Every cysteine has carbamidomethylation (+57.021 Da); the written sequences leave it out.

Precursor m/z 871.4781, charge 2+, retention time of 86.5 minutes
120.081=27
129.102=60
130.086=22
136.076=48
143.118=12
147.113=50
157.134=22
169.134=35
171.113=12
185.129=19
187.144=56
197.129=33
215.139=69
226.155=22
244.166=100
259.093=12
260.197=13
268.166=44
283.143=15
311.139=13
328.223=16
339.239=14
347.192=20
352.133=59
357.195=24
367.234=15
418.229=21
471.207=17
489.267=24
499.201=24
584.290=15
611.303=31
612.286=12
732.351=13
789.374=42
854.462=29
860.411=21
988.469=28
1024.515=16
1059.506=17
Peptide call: TLLFGPMKPVGLEDPK
Confidence: strong, 90%
PTMs: none; Precursor mass error: -3.9 ppm; Protein match: Methylenetetrahydrofolate--tRNA-(uracil-5-)-methyltransferase TrmFO (trmFO, P64234); Protein positions: 238-253; Taxon: Staphylococcus aureus; Measured neutral mass: 1740.942 Da
Peak annotations: 147.11 -> y1, 244.17 -> y2, 854.46 -> y8, 215.14 -> b2, 328.22 -> b3, 129.10 -> y1-H2O, 130.09 -> y1-NH3, 226.16 -> y2-H2O, 471.21 -> y4-NH3, 584.29 -> y5-NH3, 197.13 -> b2-H2O, 187.14 -> a2, 357.20 -> int PMK, 367.23 -> int PVGL, 611.30 -> int PVGLED, 120.08 -> F immonium
Looks chimeric with: AIEEEFGVTAAAPVAVAGAAGGADAAAEK/3 at m/z 872.11, with 185.13 -> b2, 347.19 -> y3, 418.23 -> y4, 489.27 -> y5, 732.35 -> y8, 789.37 -> y9, 860.41 -> y10, 988.47 -> y12, 1059.51 -> y13

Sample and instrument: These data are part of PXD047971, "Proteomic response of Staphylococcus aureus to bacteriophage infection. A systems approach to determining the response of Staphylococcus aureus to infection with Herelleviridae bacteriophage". Source organism: Staphylococcus aureus. Experimental condition: strain: SA191REV (sequence type 239); material: cells; medium: LB. Enzyme: trypsin. The instrument in this experiment was Q Exactive HF.